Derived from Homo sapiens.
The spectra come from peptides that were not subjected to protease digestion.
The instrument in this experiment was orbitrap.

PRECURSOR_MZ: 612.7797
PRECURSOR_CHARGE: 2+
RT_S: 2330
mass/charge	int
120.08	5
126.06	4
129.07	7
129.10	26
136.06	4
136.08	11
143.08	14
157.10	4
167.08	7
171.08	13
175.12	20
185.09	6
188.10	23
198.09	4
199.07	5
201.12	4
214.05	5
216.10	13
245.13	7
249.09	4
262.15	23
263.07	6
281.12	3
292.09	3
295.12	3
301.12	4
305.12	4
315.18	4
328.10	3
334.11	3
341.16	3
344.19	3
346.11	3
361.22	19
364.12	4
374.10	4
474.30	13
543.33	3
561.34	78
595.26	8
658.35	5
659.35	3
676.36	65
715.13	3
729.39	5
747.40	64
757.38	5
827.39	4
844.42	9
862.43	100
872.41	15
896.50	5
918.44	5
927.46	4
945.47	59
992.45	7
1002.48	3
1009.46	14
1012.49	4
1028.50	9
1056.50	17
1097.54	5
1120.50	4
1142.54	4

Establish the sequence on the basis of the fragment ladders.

The precursor sits at m/z 612.7797 with charge 2+, so the neutral mass is 1223.545 Da.

y ladder from the C-terminus, baseline water + proton = 19.018:
y1 175.12: +156.10 = R
y2 262.15: +87.03 = S
y3 361.22: +99.07 = V
y4 474.30: +113.08 = L/I
y5 561.34: +87.04 = S
y6 676.36: +115.02 = D
y7 747.40: +71.04 = A
y8 862.43: +115.03 = D
y9 1009.46: +147.03 = M(+15.99)
From the final y ion to the whole peptide (MH+): 215.09 = possibly N + T, or Q + S (order not shown)

Partial sequence: <gap 215.09>M[+15.9949]DADSLVSR. Leu and Ile weigh the same, so both are written L.

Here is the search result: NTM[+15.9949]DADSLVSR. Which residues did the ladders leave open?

The gap of 215.09 is NT, calculated 215.091.
Peptide mass: 1223.545 Da (calculated).

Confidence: almost certain
Annotated peaks:
* 862.43 = y8
* 561.34 = y5
* 676.36 = y6
* 747.40 = y7
* 945.47 = y9-CH4SO
* 188.10 = a2
* 262.15 = y2
* 175.12 = y1
* 361.22 = y3
* 1009.46 = y9
* 216.10 = b2
* 474.30 = y4
* 844.42 = y8-H2O
* 245.13 = y2-NH3
* 263.07 = M[+15.9949]D internal
* 729.39 = y7-H2O
* 658.35 = y6-H2O
* 199.07 = b2-NH3
* 198.09 = b2-H2O
* 364.12 = TM[+15.9949]D internal
* 249.09 = TM[+15.9949] internal
* 201.12 = SL internal
* 346.11 = b3-NH3
* 344.19 = y3-NH3
* 543.33 = y5-H2O
* 334.11 = M[+15.9949]DA internal